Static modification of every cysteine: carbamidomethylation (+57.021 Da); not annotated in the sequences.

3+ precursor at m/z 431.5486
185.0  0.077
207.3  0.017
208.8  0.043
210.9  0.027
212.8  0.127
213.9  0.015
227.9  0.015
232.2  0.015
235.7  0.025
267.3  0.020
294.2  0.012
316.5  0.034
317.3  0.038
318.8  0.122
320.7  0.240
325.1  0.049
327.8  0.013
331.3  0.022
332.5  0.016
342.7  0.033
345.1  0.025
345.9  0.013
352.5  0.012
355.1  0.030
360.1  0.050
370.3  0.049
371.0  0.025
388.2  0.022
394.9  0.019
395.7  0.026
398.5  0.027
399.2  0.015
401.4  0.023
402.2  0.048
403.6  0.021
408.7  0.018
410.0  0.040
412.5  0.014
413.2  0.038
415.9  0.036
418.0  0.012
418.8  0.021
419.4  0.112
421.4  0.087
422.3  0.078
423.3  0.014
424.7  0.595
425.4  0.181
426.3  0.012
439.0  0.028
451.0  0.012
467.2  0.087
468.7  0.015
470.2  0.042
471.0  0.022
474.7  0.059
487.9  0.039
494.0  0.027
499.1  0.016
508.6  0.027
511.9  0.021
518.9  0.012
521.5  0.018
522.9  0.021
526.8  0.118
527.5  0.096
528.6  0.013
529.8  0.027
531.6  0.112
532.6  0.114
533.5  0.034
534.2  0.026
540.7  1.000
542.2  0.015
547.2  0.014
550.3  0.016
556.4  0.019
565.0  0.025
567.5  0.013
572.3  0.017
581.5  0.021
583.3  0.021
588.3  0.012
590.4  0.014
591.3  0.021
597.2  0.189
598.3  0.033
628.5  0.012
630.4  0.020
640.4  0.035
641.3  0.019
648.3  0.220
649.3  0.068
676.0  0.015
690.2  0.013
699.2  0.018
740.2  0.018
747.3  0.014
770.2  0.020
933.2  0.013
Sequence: VIM[Oxidation]YATNEAHK (prob. 99%)
Elemental formula: C56H89N15O18S; Calculated monoisotopic mass: 1291.6231 Da; Error: +0.7 ppm; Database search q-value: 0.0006; Organism: Trichococcus patagoniensis; Neutral mass: 1291.624 Da
Peak assignments: 540.7 y9 2+, 597.2 y10 2+, 467.2 y8 2+ or y4-NH3, 360.1 b3, 355.1 y3

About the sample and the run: The material is from Trichococcus patagoniensis. Sample details: strain: DSM 18806T; material: cells; treatment: growth at 30 °C; extract: French press lysate, in-gel tryptic digest; fraction: gel slice a. Peptides were produced with trypsin as the protease. Fragmentation by CID; spectra measured on LTQ Orbitrap. Low-resolution MS/MS; allow 0.5 m/z on fragment masses.